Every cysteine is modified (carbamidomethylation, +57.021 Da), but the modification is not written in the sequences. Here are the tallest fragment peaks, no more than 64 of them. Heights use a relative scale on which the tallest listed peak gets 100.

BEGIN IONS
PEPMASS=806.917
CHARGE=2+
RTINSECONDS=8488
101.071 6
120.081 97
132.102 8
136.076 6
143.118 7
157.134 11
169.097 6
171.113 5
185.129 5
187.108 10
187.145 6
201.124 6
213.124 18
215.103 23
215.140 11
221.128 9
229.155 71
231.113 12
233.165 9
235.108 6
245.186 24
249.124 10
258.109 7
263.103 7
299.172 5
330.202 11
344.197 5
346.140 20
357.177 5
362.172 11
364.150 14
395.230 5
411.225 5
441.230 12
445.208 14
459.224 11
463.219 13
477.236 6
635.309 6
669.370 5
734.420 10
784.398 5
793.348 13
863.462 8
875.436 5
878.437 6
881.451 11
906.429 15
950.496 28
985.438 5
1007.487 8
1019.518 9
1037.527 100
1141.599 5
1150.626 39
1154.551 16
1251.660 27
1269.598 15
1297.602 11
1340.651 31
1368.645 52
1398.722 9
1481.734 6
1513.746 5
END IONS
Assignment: VDFTLSSERDFALL, firm
Chemical formula: C73H113N17O24
Observed mass: 1611.819 Da
Order not fixed by the main ion series: R9-F11
Peak labels:
m/z 120.081: F immonium
m/z 132.102: y_1+
m/z 157.134: int. AL-CO
m/z 185.129: int. AL
m/z 187.108: a_2+
m/z 187.145: int. TL-CO
m/z 201.124: int. LS
m/z 215.103: b_2+
m/z 215.140: int. TL
m/z 221.128: int. FT-CO
m/z 231.113: int. FT-H2O
m/z 235.108: int. DF-CO
m/z 245.186: y_2+
m/z 249.124: int. FT
m/z 263.103: int. DF
m/z 346.140: int. DFT-H2O
m/z 362.172: b_3+
m/z 364.150: int. DFT
m/z 445.208: b_4-H2O+
m/z 463.219: b_4+
m/z 477.236: int. DFTL
m/z 734.420: y_6+
m/z 863.462: y_7+
m/z 950.496: y_8+
m/z 1019.518: y_9-H2O+
m/z 1037.527: y_9+
m/z 1251.660: y_11+
m/z 1297.602: b_11+
m/z 1340.651: a_12+
m/z 1368.645: b_12+
m/z 1398.722: y_12+
m/z 1481.734: b_13+
m/z 1513.746: y_13+

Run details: The sample is from Homo sapiens. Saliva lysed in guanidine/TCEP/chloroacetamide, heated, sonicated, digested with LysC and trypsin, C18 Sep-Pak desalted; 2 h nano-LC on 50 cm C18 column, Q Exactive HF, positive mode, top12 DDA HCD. Sample conditions: material: stimulated saliva; extract: LysC and trypsin digest; method: nano-LC C18 reversed phase, Q Exactive HF, top12 DDA HCD. These are HCD spectra.